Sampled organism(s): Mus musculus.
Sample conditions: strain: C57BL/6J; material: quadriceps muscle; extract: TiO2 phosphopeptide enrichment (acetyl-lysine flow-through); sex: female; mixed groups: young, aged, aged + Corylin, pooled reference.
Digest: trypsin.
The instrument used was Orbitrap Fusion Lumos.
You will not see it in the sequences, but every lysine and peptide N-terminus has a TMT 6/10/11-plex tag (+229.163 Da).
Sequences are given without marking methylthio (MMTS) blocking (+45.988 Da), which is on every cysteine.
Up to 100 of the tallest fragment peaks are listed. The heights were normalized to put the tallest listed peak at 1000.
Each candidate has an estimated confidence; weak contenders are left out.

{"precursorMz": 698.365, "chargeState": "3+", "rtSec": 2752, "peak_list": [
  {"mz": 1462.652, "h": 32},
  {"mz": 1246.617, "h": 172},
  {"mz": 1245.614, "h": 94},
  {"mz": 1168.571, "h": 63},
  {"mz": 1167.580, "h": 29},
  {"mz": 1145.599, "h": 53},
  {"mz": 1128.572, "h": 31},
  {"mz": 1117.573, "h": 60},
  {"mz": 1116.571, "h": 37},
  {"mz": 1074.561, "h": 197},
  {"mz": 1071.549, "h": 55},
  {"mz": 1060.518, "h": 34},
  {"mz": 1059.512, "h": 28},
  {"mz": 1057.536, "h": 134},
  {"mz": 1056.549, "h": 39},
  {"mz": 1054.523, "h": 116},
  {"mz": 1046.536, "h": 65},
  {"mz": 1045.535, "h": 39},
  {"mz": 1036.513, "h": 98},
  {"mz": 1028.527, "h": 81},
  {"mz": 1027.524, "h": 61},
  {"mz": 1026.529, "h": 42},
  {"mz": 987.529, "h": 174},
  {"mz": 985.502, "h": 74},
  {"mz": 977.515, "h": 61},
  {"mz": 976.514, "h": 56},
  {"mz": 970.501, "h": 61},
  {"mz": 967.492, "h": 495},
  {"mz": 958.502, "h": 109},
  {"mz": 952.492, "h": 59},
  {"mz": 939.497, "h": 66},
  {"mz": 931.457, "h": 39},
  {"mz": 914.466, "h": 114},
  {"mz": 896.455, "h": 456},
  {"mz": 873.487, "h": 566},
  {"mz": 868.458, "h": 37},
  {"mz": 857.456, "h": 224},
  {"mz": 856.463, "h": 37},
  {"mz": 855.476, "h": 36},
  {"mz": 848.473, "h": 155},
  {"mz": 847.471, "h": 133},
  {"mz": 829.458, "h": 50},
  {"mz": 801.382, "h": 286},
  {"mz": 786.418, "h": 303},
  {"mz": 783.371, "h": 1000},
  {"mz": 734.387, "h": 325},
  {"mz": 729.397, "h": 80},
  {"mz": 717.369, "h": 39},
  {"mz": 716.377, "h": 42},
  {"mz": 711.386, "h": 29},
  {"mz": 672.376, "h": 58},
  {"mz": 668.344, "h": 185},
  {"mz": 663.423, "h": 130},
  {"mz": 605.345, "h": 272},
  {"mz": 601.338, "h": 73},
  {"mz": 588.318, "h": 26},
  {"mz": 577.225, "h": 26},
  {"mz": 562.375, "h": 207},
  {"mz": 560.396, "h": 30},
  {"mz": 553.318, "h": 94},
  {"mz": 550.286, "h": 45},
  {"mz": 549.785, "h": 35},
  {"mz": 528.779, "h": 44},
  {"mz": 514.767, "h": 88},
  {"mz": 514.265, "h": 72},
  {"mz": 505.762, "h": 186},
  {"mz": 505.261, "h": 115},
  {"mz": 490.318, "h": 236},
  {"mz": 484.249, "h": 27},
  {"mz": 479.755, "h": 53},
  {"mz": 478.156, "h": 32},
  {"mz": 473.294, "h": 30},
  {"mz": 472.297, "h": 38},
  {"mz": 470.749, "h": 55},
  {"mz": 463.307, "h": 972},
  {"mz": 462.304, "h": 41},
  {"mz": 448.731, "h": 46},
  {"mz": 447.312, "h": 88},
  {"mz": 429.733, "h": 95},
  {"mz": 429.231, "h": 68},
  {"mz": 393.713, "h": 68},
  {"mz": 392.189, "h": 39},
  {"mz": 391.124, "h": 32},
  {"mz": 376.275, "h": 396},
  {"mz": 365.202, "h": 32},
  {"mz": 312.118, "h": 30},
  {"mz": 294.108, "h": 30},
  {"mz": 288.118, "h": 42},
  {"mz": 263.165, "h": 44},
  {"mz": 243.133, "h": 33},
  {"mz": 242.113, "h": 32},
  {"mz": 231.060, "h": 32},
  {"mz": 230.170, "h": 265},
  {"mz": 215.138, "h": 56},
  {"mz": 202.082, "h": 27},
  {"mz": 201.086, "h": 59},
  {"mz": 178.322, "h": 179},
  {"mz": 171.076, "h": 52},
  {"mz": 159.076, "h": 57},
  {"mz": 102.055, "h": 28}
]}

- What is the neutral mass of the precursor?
  From (m/z − 1.00728) × 3 we get 2092.073 Da.

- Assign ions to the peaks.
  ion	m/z
Imm-E	102.055
tag ion	230.170
y1	376.275
b2	472.297
y2-17	473.294
y2	490.318
b3	601.338
b4	672.376
b5-18	711.386
b5	729.397
b6	786.418
a7	829.458
b7	857.456
b8	958.502
b9-18	1027.524
b9	1045.535
b10	1116.571

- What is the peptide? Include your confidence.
  LEEAGGATSAQVEMNK
How sure: 0.90